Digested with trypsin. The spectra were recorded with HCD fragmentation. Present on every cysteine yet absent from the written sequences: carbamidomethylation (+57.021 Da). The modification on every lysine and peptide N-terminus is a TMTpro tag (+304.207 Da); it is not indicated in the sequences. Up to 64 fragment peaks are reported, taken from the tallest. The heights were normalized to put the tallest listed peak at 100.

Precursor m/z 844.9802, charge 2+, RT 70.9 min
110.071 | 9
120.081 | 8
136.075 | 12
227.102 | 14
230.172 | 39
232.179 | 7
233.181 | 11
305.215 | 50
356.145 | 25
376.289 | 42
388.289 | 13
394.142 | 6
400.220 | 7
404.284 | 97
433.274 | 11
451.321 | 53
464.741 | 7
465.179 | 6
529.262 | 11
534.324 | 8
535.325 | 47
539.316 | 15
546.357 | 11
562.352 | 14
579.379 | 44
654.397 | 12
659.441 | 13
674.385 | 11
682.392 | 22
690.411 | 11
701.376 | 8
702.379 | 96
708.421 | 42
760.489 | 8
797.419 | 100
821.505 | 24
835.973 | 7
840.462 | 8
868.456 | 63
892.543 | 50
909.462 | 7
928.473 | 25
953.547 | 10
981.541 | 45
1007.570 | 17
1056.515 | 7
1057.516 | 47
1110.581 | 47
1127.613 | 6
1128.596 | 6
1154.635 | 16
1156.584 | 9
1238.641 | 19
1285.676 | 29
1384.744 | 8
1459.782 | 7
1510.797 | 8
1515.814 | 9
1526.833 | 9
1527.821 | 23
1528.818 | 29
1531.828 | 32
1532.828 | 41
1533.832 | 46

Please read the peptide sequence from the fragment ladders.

The precursor has m/z 844.9802 and charge 2+, which gives a neutral mass of 1687.946 Da.

y series, read from the C-terminus, starting from water plus a proton (19.018):
y1 451.321: +432.303 = K(+304.21)
y2 579.379: +128.058 = Q
y3 708.421: +129.042 = E
y4 821.505: +113.084 = L/I
y5 892.543: +71.038 = A
y6 1007.570: +115.027 = D
y7 1154.635: +147.065 = F
y8 1285.676: +131.041 = M
Gap between the last y ion and the whole peptide (MH+): 403.28 = V with the terminal +304.21

Series: b; read from: N-terminus; start: a proton (1.007):
b1 404.284: +403.277 = V with the terminal +304.21
b2 535.325: +131.041 = M
b3 682.392: +147.067 = F
b4 797.419: +115.027 = D
b5 868.456: +71.037 = A
b6 981.541: +113.085 = L/I
b7 1110.581: +129.040 = E
b8 1238.641: +128.060 = Q
(MH+ - H2O) less the final b ion: 432.30 = K(+304.21)

Peptide: VMFDALEQK | calculated mass: 1687.946 Da. The ladders do not distinguish L from I.

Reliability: 99%
Assignments:
120.081: imm(F)
305.215: tag ion
376.289: a1
394.142: int MFD
404.284: b1
451.321: y1
465.179: int MFDA
535.325: b2
562.352: y2-17
579.379: y2
654.397: a3
682.392: b3
690.411: y3-18
708.421: y3
797.419: b4
821.505: y4
835.973: prec-18^2
840.462: a5
868.456: b5
892.543: y5
953.547: a6
981.541: b6
1007.570: y6
1110.581: b7
1154.635: y7
1238.641: b8
1285.676: y8